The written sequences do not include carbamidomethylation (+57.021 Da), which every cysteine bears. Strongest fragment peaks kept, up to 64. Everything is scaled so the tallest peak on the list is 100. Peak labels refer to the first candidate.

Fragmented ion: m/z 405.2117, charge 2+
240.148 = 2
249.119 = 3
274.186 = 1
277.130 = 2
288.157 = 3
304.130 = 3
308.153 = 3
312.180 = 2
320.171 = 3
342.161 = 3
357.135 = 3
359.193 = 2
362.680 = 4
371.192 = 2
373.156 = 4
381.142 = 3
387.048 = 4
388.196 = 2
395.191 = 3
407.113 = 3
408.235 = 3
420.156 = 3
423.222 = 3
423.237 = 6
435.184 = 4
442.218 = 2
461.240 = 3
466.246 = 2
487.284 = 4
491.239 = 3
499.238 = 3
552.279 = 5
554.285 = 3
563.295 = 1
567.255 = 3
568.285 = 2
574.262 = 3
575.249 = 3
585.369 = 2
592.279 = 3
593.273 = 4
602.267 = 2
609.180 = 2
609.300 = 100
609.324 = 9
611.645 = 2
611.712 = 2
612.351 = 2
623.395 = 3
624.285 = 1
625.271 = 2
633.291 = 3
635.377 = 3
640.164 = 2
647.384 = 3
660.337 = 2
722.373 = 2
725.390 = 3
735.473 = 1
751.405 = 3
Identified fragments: 423.237 -> y3; 435.184 -> int. GEFT; 552.279 -> y4; 592.279 -> y5-NH3; 609.300 -> y5; 722.373 -> y6
Top candidate: SIGEFTR (probable, 90%)
Molecular formula: C35H56N10O12
Precursor mass error: +1.1 ppm
Matched intensity: 46%
Bonds covered: 4 of 6
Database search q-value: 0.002
From protein: Mandelate racemase/muconate lactonizing enzyme family protein (BruAb1_0234, Q57FE3)
Protein positions: 360-366

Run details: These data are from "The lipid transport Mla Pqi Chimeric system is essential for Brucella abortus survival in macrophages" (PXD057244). This one is from Brucella abortus. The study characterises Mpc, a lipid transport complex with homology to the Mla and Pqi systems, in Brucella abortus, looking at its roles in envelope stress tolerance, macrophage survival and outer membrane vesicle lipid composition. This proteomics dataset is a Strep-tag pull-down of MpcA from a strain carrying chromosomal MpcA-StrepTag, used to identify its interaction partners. Conditions of this sample: material: cell lysate; extract: Strep-tag affinity pull-down of MpcA (MagStrep XT beads). Digestion of the proteins employed trypsin. Instrument for these spectra: timsTOF Pro.